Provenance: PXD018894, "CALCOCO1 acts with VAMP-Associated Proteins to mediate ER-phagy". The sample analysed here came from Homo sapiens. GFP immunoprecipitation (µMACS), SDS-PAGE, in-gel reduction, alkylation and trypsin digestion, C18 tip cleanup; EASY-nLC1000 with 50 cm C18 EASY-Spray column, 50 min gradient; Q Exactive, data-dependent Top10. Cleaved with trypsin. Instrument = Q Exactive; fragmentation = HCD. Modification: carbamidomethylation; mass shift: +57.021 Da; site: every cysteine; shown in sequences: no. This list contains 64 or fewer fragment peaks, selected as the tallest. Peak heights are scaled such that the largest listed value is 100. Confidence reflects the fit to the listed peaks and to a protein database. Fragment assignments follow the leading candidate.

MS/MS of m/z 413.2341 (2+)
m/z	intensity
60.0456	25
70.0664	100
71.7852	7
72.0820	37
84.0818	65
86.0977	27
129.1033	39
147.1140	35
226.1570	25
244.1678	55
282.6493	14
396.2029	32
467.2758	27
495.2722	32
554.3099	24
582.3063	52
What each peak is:
m/z 60.05: imm S
m/z 70.07: imm P
m/z 72.08: imm V
m/z 84.08: imm K-NH3
m/z 129.10: y1-H2O
m/z 147.11: y1
m/z 226.16: y2-H2O
m/z 244.17: y2
m/z 282.65: b5-H2O++
m/z 396.20: b3
m/z 467.28: a4
m/z 495.27: b4
m/z 554.31: a5
m/z 582.31: b5
Leading candidate: [Formyl]-RPNVSPK (prob. 75%) or RPNVS[Formyl]PK (prob. 5%)
These differ only in where the modification sits.